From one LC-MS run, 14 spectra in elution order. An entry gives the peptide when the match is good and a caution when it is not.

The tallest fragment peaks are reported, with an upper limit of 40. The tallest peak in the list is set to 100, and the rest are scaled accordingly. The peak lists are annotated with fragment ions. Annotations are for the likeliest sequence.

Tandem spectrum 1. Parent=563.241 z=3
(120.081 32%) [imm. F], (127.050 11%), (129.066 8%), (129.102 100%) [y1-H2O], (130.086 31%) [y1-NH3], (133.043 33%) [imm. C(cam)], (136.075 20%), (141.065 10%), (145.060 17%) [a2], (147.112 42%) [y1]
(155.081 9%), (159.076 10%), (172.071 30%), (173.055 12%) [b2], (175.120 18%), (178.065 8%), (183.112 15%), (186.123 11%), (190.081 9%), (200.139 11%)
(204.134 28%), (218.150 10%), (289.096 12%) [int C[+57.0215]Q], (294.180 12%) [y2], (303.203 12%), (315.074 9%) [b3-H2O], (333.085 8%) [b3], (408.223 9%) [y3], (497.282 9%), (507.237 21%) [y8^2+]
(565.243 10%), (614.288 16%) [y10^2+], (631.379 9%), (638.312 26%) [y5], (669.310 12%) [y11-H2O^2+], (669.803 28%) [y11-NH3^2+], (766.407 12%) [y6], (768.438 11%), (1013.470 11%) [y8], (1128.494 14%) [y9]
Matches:
#1 N[+0.9840]GC[+57.0215]QVDSC[+57.0215]KTENFK - 0.90

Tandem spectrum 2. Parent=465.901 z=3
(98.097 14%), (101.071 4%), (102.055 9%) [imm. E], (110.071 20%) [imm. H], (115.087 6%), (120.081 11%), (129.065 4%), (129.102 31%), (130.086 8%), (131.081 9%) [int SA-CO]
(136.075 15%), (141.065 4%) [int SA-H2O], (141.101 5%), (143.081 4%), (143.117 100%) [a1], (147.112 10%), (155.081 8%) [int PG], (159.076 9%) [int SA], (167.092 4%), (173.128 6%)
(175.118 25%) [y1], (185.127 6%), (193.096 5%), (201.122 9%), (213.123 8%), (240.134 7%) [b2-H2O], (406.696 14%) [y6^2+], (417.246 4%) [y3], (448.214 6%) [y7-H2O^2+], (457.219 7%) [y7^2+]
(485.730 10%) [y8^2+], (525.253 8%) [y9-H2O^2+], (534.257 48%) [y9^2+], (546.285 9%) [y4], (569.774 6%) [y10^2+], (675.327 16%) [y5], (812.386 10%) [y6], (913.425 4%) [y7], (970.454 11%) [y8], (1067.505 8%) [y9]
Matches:
#1 [+57.0215]-LSAPGTHEELER - 0.70
#2 another sequence or form - 0.30

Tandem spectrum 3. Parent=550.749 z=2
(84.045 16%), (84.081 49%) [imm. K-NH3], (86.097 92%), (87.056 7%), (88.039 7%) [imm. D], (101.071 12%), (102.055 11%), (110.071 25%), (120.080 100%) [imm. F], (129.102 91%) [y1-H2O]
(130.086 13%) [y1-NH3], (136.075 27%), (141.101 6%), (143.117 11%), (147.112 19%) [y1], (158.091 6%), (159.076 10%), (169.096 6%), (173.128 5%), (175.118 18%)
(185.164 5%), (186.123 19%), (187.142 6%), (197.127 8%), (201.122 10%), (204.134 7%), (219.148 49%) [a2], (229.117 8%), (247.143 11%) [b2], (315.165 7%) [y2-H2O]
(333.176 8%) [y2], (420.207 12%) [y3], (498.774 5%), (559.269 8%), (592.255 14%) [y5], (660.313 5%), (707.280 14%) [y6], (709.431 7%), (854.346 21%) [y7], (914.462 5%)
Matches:
#1 VFFDGDSE[+57.0215]K - 0.75
#2 another sequence or form - 0.25

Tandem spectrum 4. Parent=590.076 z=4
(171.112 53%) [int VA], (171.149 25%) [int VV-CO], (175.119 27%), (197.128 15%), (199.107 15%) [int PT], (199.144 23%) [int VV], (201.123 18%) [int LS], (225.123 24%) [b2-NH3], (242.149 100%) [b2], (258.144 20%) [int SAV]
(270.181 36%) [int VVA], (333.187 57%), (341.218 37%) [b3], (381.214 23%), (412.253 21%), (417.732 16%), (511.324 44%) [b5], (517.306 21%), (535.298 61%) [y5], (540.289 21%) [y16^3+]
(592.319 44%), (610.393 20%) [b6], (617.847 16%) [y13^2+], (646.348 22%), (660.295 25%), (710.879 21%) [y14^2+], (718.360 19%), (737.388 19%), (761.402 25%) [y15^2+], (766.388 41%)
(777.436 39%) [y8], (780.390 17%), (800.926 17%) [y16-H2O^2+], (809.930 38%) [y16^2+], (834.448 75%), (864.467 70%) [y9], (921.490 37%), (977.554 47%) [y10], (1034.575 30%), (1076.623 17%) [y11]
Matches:
#1 LQVVAVEPTE[+57.0215]SAVLSGGKPGPHK - 0.40
#2 LQVVAVEPTESAVLSGGKPGPH[+57.0215]K - 0.30
#3 another sequence or form - 0.30

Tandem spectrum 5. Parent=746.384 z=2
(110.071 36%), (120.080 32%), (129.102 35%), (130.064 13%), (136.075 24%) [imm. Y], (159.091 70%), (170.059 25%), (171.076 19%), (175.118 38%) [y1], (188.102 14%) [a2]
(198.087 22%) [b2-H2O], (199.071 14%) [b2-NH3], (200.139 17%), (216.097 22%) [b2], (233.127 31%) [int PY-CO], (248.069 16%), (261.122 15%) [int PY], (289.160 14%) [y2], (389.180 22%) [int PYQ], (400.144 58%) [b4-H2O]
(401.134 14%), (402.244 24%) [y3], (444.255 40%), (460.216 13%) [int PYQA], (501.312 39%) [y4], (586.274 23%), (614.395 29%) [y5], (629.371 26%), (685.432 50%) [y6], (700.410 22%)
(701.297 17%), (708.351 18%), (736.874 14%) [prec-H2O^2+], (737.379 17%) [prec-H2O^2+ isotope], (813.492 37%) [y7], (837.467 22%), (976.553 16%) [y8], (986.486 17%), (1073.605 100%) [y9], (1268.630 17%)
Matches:
#1 QSSDPYQAIVLNR with an M+1 precursor - 0.99

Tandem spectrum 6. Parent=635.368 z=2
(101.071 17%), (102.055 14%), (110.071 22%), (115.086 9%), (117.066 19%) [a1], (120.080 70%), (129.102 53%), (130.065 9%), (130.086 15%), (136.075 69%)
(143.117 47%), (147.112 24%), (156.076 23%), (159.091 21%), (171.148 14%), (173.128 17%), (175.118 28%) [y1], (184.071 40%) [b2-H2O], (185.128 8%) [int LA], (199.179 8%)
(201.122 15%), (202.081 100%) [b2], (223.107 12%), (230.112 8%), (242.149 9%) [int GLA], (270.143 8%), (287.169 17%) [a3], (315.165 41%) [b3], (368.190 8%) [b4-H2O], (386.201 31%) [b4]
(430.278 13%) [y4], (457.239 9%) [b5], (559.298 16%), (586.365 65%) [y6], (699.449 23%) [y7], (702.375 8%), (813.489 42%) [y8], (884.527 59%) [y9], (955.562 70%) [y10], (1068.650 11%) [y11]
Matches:
#1 [+57.0215]-SGLAANIGVLAAR - 0.75
#2 another sequence or form - 0.25

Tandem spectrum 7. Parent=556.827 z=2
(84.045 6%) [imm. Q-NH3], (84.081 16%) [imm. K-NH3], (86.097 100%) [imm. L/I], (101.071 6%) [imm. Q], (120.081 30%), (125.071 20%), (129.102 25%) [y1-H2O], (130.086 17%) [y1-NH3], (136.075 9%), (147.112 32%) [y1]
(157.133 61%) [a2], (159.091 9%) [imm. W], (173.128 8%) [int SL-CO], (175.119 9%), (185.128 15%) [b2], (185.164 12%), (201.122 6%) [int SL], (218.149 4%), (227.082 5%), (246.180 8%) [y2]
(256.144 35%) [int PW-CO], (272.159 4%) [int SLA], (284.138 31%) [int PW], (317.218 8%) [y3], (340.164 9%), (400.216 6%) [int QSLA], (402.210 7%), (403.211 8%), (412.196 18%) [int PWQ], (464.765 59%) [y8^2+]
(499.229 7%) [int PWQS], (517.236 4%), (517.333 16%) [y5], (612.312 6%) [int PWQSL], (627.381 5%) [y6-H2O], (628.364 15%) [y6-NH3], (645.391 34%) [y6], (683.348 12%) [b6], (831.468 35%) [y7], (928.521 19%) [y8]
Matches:
#1 ALPWQSLAVK - 0.99

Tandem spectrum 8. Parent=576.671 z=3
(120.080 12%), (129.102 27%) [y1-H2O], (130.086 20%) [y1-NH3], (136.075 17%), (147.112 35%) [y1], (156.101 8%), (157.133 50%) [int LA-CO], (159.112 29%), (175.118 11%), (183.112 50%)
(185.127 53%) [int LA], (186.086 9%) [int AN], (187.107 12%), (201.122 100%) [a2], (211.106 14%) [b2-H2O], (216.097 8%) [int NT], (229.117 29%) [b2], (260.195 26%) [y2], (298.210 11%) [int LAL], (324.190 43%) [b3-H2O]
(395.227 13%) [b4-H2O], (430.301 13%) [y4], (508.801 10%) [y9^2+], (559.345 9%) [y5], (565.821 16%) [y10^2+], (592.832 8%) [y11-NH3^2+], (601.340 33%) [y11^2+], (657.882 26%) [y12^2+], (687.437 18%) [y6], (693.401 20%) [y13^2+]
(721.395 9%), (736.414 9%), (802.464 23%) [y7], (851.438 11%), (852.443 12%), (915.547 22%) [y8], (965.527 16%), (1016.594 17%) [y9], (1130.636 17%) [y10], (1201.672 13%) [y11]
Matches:
#1 EVLALANTLDKEGILK with an M+1 precursor - 0.99

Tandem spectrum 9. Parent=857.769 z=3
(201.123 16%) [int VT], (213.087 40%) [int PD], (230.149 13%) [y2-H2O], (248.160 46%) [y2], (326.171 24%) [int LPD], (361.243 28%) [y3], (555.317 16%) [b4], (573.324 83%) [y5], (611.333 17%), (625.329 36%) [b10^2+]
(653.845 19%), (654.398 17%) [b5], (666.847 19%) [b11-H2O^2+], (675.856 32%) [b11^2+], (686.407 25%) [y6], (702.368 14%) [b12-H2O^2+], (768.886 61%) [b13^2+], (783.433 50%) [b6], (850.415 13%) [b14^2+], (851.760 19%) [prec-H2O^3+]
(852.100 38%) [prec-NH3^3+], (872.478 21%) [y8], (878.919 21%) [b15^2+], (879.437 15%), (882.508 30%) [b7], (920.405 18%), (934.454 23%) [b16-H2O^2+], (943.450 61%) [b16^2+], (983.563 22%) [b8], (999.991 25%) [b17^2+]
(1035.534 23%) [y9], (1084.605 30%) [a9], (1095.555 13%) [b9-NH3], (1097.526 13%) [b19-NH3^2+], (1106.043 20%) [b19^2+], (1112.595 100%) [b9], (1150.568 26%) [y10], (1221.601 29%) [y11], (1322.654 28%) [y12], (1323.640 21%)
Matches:
#1 LRD[+57.0215]IVEVTEHTADYGELPDLTK - 0.40
#2 [+57.0215]-LRDIVEVTEHTADYGELPDLTK - 0.20
#3 another sequence or form - 0.40

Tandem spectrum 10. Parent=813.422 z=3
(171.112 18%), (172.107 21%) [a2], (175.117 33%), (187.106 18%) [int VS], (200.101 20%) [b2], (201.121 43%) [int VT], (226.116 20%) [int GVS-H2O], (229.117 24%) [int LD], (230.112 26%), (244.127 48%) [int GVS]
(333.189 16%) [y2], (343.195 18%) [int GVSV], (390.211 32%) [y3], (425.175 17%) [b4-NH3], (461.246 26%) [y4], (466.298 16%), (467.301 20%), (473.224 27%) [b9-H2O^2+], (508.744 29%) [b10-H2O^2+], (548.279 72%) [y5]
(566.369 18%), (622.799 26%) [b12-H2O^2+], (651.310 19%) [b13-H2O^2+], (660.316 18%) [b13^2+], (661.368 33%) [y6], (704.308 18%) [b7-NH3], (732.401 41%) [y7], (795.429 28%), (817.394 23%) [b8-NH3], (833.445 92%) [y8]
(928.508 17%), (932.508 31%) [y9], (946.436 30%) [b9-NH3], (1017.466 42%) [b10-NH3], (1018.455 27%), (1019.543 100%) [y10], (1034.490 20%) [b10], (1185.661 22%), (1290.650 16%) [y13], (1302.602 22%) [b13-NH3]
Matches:
#1 QANQAAHLEALDGVSVTAISAGWK with an M+1 precursor - 0.99

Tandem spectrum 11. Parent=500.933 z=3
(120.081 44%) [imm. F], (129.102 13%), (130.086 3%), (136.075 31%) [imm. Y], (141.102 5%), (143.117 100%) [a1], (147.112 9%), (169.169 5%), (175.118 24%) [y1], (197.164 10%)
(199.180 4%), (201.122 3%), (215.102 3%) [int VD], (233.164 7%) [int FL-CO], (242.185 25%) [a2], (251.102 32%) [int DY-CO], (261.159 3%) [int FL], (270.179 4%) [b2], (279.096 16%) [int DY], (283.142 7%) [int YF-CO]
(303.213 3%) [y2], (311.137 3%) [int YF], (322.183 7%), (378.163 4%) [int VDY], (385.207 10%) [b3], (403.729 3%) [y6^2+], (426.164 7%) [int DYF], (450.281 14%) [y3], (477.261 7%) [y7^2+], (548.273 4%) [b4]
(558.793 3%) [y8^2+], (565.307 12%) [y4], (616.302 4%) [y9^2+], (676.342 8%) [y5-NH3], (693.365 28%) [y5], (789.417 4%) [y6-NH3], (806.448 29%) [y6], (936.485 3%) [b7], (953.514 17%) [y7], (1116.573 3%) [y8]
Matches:
#1 [+57.0215]-LVDYFLQDFKR - 0.70
#2 another sequence or form - 0.30

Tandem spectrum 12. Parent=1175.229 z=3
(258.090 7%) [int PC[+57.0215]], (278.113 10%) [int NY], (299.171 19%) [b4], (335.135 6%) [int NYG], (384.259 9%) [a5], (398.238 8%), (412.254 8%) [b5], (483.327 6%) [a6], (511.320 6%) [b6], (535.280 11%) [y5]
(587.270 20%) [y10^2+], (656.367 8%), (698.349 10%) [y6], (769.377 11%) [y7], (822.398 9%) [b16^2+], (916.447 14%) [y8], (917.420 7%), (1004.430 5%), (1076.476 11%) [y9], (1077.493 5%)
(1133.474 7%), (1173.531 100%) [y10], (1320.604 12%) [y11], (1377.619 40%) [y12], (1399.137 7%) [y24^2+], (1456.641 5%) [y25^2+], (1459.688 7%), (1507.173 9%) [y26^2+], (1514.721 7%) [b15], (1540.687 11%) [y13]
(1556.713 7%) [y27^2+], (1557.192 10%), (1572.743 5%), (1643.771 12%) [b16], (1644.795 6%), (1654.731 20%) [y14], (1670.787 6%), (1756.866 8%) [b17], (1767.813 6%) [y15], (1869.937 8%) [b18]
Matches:
#1 AIGGLVTDGSVRD[+57.0215]TDEIINYGFPC[+57.0215]FAYSTTAR - 0.30
#2 AIGGLVTDGSVRDTD[+57.0215]EIINYGFPC[+57.0215]FAYSTTAR - 0.30
#3 AIGGLVTDGSVRDTDE[+57.0215]IINYGFPC[+57.0215]FAYSTTAR - 0.10
#4 another sequence or form - 0.30

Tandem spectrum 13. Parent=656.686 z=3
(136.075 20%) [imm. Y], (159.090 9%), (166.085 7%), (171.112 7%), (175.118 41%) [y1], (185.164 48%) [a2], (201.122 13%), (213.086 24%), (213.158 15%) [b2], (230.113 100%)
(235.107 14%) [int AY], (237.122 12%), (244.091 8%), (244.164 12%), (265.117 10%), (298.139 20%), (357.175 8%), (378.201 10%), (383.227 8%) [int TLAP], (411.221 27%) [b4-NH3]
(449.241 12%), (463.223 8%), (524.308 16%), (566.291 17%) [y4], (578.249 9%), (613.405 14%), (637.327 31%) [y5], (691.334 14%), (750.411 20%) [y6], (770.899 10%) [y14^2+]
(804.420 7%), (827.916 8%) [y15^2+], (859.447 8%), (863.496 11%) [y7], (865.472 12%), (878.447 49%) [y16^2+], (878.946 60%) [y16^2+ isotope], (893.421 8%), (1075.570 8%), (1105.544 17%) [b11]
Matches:
#1 VITNSATLAPDILAYLDR plus a sodium ion in place of a proton (+21.982 Da), site not determined - 0.40
#2 another sequence or form - 0.60

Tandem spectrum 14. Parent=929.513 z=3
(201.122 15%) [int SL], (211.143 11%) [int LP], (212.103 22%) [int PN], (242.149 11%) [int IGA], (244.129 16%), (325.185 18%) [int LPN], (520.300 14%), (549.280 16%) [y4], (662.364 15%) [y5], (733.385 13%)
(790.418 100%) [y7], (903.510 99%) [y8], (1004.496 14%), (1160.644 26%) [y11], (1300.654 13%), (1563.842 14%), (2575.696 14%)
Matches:
#1 ALLETGSLPNIISGTSAGSIIGAILC[+57.0215]TR with an M+1 precursor - 0.60
#2 another sequence or form - 0.40

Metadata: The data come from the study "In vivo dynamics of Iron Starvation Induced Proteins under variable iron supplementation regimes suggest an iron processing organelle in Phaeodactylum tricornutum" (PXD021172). The sample material stems from Phaeodactylum tricornutum. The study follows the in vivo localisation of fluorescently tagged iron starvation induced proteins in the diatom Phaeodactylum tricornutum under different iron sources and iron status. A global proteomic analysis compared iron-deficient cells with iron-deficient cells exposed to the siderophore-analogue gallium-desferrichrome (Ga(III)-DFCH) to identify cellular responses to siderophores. Recorded for this sample: material: cells. The digest was prepared with trypsin. Acquisition was done on Q Exactive Plus.